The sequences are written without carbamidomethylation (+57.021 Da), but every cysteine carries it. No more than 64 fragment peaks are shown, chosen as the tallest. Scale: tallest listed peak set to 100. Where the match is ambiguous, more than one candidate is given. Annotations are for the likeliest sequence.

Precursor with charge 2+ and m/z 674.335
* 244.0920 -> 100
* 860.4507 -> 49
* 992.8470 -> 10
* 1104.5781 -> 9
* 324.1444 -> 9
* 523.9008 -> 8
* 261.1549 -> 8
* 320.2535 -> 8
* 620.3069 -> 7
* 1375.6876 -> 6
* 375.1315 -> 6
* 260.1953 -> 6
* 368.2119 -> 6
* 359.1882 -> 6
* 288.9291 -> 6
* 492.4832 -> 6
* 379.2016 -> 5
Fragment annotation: 244.0920 is b2 | 260.1953 is y2 | 375.1315 is b3 | 860.4507 is y7 | 1104.5781 is y9
Interpretation: DQMIGWVEELK (prob. 0.90)
Modifications: none | Share of listed intensity explained: 67% | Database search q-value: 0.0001 | From protein: Dynein heavy chain, cytoplasmic (dhc-1, Q19020) | Organism: Caenorhabditis elegans | Order not shown by the fragments: D1-Q2, G5-E9, L10-K11

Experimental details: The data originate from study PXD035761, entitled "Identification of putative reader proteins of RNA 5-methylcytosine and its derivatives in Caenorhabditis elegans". The sample originates from Caenorhabditis elegans. Conditions of this sample: material: whole worm lysate, RNA bait pulldown; time: gravid adult; medium: NGM plates with E. coli HB101. Digest: trypsin. Instrument = Q Exactive. The software merged each recognised isotope cluster into one peak at charge 1.